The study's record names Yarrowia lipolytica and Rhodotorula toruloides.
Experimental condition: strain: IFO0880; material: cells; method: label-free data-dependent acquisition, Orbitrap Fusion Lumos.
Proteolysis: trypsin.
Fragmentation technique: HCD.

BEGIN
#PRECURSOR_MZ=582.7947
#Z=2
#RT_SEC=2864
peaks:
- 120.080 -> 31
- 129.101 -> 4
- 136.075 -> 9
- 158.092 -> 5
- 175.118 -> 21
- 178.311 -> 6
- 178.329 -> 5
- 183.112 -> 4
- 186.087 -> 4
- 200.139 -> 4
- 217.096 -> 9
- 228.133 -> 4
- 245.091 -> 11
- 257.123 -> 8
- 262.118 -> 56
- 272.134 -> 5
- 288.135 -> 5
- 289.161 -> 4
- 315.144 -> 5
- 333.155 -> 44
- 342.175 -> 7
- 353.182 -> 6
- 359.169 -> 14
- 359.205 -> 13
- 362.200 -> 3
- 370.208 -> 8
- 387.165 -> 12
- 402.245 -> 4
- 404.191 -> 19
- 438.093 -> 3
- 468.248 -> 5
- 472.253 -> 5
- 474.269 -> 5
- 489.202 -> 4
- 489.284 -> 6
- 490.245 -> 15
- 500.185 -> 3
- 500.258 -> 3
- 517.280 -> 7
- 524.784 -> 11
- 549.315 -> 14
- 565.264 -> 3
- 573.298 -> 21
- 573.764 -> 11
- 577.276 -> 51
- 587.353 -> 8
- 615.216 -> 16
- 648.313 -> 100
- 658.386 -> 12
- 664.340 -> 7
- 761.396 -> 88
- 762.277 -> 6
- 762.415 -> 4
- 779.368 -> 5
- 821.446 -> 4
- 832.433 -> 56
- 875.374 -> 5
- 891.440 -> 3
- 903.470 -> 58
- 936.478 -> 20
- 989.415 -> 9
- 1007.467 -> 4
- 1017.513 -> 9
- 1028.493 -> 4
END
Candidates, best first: {"FNAALASMPSR": "almost certain, 99%"}
PTMs: none; Chemical formula: C50H81N15O15S; Precursor mass error: -0.8 ppm; Share of listed intensity explained: 69%; Stretches of unproven order: P9-S10
Peak assignments: 120.080 (immonium F); 158.092 (y1-NH3); 175.118 (y1); 186.087 (internal-NA); 245.091 (b2-NH3); 257.123 (internal-NAA); 262.118 (b2); 315.144 (b3-H2O); 333.155 (b3); 342.175 (y3-NH3); 359.205 (y3); 370.208 (internal-NAAL); 387.165 (b4-NH3); 404.191 (b4); 489.284 (a5); 490.245 (y4); 517.280 (b5); 577.276 (y5); 648.313 (y6); 761.396 (y7); 832.433 (y8); 903.470 (y9); 1017.513 (y10)
Probably co-isolated: C[Nethylmaleimide]RDDFLNR/2 at m/z 582.27, with 289.161 (y2); 402.245 (y3); 549.315 (y4); 615.216 (b4); 664.340 (y5); 779.368 (y6); 875.374 (b6); 989.415 (b7)